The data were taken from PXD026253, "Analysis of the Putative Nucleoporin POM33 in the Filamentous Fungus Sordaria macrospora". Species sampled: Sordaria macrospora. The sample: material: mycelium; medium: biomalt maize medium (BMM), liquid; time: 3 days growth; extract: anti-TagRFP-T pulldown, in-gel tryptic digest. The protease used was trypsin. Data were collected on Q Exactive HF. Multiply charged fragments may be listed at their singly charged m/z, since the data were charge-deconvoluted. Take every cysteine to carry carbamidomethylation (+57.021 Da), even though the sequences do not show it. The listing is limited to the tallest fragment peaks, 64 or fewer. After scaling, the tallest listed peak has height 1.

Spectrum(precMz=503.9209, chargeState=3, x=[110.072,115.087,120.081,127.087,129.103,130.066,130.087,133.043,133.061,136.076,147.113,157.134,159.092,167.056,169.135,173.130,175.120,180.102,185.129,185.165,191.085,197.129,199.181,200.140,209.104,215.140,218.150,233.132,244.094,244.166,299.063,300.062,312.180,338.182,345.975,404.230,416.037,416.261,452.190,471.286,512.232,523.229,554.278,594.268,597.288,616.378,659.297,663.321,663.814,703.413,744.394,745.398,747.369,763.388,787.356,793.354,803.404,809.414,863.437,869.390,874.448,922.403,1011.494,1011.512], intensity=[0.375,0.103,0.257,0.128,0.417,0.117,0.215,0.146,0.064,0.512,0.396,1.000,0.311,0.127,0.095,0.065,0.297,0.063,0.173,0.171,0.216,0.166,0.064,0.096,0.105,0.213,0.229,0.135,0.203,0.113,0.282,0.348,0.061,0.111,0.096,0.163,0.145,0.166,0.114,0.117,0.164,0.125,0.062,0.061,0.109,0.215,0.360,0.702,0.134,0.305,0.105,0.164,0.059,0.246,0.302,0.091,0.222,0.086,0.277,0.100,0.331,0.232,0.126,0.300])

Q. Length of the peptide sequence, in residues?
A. The peptide has 14 residues.

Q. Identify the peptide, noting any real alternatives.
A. AIDQAHAAQAEWAK
Confidence in the match: confident

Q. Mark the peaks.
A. y1+ at 147.113, y2+ at 218.150, y3+ at 404.230, y7+ at 803.404, y8+ at 874.448, y9+ at 1011.494, y12++ at 663.321, b2+ at 185.129, y1-H2O+ at 129.103, y1-NH3+ at 130.087, y2-H2O+ at 200.140, y11-NH3++ at 597.288, a2+ at 157.134, int(DQAH) at 452.190, imm H at 110.072, imm W at 159.092